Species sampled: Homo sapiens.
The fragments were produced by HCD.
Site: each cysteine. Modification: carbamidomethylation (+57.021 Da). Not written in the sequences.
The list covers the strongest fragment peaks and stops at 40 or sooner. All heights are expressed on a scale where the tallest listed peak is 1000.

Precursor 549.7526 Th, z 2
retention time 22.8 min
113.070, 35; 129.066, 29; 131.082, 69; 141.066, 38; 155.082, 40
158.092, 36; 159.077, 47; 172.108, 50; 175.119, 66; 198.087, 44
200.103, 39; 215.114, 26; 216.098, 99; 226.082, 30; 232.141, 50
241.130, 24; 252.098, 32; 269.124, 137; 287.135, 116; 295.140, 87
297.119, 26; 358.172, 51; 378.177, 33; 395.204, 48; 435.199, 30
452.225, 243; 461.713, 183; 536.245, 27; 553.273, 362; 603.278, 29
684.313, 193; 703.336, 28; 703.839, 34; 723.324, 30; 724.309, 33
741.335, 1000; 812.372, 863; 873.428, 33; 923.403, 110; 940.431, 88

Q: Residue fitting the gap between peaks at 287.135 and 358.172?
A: Subtraction gives 71.037, which matches the residue mass of alanine (A) (71.037).

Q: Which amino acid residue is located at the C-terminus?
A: Residue: arginine (R).

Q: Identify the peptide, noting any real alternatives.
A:
* ASQAGMTGYGR, probability 99%

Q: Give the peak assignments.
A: 175.119: y1; 232.141: y2; 395.204: y3; 452.225: y4; 553.273: y5; 684.313: y6; 741.335: y7; 812.372: y8; 940.431: y9; 159.077: b2; 287.135: b3; 358.172: b4; 158.092: y1-NH3; 215.114: y2-NH3; 378.177: y3-NH3; 435.199: y4-NH3; 536.245: y5-NH3; 723.324: y7-H2O; 724.309: y7-NH3; 923.403: y9-NH3; 461.713: y9-H2O^2; 141.066: b2-H2O; 269.124: b3-H2O; 131.082: a2; 129.066: int. AG; 172.108: int. QA-CO; 198.087: int. SQ-H2O; 200.103: int. QA; 216.098: int. SQ

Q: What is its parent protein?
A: Transgelin (TAGLN, Q01995), residues 185 to 195.

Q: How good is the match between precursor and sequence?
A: Error in ppm: -1.6 (calculated m/z 549.7535).